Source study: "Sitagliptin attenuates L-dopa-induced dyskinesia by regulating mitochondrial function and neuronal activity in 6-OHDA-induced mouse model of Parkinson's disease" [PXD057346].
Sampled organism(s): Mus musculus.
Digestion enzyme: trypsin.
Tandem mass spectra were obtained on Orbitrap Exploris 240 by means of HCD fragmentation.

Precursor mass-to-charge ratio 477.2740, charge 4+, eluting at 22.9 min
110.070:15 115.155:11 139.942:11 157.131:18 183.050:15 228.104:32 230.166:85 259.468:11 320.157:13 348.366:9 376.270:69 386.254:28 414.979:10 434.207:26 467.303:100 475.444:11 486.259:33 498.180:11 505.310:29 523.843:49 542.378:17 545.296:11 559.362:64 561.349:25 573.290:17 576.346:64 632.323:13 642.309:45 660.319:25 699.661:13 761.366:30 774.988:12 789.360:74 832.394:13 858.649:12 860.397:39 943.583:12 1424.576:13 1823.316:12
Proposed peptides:
  VRTESSEALK[TMT6plex]AEK[TMT6plex] (firm)
Modified residues: a TMT 6/10/11-plex tag on K10 and a TMT 6/10/11-plex tag on K13; Formula: C76[13C]8H146N20[15N]2O27; Precursor mass error: -14.0 ppm; Cleavages seen: 9 of 12; Taxon: Mus musculus; Precursor neutral mass: 1905.067 Da; Order not shown by the fragments: V1-E4
Fragment assignments: 230.166 -> cleaved tag; 376.270 -> y1; 467.303 -> y4^2+; 486.259 -> b4; 505.310 -> y2; 523.843 -> y5^2+; 542.378 -> int(ALK[TMT6plex]); 545.296 -> a5; 559.362 -> y6^2+; 573.290 -> b5; 576.346 -> y3; 632.323 -> a6; 642.309 -> b6-H2O; 660.319 -> b6; 761.366 -> a7; 789.360 -> b7; 860.397 -> b8